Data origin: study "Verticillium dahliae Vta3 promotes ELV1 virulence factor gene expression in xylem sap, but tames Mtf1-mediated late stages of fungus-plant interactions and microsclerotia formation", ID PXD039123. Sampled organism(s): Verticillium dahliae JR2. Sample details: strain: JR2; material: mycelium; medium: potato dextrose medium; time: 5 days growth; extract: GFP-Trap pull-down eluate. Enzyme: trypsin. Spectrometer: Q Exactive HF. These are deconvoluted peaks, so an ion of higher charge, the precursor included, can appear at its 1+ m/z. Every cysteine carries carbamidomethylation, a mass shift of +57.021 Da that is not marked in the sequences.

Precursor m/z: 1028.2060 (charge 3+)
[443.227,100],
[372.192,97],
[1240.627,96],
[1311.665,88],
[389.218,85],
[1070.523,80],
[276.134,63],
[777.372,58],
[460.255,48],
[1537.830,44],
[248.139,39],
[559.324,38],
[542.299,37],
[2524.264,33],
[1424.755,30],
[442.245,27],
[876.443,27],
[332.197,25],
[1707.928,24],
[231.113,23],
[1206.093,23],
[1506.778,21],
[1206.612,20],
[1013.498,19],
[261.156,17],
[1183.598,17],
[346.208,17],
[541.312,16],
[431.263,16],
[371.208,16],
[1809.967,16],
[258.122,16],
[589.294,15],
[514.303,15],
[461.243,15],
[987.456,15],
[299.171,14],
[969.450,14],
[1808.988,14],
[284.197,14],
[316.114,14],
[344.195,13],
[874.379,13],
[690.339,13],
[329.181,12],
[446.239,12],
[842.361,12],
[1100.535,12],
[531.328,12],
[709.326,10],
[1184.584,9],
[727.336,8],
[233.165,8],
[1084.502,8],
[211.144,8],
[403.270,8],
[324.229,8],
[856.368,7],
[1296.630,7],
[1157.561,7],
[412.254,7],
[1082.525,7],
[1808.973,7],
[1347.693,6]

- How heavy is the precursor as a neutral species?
  Take the m/z, subtract 1.00728, multiply what remains by 3, and you get 3081.596 Da.

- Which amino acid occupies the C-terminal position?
  K (lysine).

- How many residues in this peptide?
  The peptide is 31 residues long.

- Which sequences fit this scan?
  QFLAVIGDEDSVTGLLLAGIGHVSTGADQAK
Match confidence: confident

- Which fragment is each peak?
  b4-NH3 = 443.227, b3-NH3 = 372.192, y13 = 1240.627, y14 = 1311.665, b3 = 389.218, y11 = 1070.523, b2 = 276.134, y8 = 777.372, b4 = 460.255, y16 = 1537.830, a2 = 248.139, b5 = 559.324, b5-NH3 = 542.299, y26 = 2524.264, y15 = 1424.755, b4-H2O = 442.245, y9 = 876.443, internal-FLA = 332.197, y18 = 1707.928, y25^2 = 1206.093, y10 = 1013.498, y12 = 1183.598, y3 = 346.208, b5-H2O = 541.312, internal-FLAV = 431.263, b3-H2O = 371.208, b2-H2O = 258.122, y6 = 589.294, internal-AGIG = 299.171, y19 = 1808.988, internal-LAV = 284.197, y7 = 690.339, y3-NH3 = 329.181, a5 = 531.328, y28^2 = 1347.693

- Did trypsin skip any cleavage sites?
  None present.